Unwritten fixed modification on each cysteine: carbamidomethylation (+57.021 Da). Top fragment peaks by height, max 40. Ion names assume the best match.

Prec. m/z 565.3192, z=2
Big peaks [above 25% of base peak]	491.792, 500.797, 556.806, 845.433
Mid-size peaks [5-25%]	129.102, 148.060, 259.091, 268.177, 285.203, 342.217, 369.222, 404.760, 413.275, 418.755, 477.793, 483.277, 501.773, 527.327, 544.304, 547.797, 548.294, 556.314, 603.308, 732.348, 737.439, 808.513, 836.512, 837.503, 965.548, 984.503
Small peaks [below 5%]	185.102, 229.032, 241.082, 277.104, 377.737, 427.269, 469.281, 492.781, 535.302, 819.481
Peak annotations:
* 556.806 = precursor-NH3(2+)
* 491.792 = b8(2+)
* 845.433 = y7
* 556.314 = precursor-H2O(2+)
* 836.512 = b7-NH3
* 259.091 = y2-H2O
* 483.277 = b8-NH3(2+)
* 342.217 = b5(2+)
* 603.308 = y5
* 418.755 = b7-NH3(2+)
* 737.439 = b6-NH3
* 527.327 = b4
* 984.503 = y8-NH3
* 268.177 = b2-NH3
* 965.548 = b8-NH3
* 148.060 = y1
* 369.222 = b6-NH3(2+)
* 285.203 = b2
* 732.348 = y6
* 427.269 = b7(2+)
* 377.737 = b6(2+)
* 277.104 = y2
Top hit: KRIERAVEE (prob. 99%)
Mods: none | Molecular formula: C47H84N16O16 | Share of listed intensity explained: 62% | Backbone bonds with an ion: 7 of 8 | Order taken from the database: K1-R2

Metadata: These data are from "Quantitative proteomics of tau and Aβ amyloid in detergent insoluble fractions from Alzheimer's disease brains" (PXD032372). The sample comes from Homo sapiens. Protease: Lys-N. The peptide ions were fragmented by HCD; the mass spectrometer was Orbitrap Eclipse.